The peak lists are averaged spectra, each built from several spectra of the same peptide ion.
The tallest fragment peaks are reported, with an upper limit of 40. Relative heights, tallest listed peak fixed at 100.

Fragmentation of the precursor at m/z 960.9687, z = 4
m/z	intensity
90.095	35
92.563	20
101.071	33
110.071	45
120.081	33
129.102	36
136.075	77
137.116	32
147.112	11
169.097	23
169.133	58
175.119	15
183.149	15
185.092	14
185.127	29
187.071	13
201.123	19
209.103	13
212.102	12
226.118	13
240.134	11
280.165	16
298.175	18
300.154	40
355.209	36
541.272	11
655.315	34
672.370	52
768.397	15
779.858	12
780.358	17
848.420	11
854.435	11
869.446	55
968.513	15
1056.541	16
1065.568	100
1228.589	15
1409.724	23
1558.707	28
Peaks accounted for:
ion	m/z
y1	147.112
y3	355.209
y5	541.272
y6	655.315
y7	768.397
y8	869.446
y9	968.513
y10	1065.568
b2	187.071
b3	300.154
y1-H2O	129.102
y2-NH3	201.123
PS internal	185.092
LA internal	185.127
HA internal	209.103
PVT-H2O internal	280.165
PVT internal	298.175
immonium Q	101.071
immonium H	110.071
immonium Y	136.075
Putative peptide: ADLASQCM(ox)LGVPSYDRPLVQGDTNDLPVTINADHAK
Probability: 0.90
Chemical formula: C163H262N46O57S2; Intensity explained: 58%; Bonds covered: 10 of 35; From protein: LPS-assembly protein LptD (lptD, P31554)

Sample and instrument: The biological material was derived from Escherichia coli. Spectra were acquired by HCD fragmentation.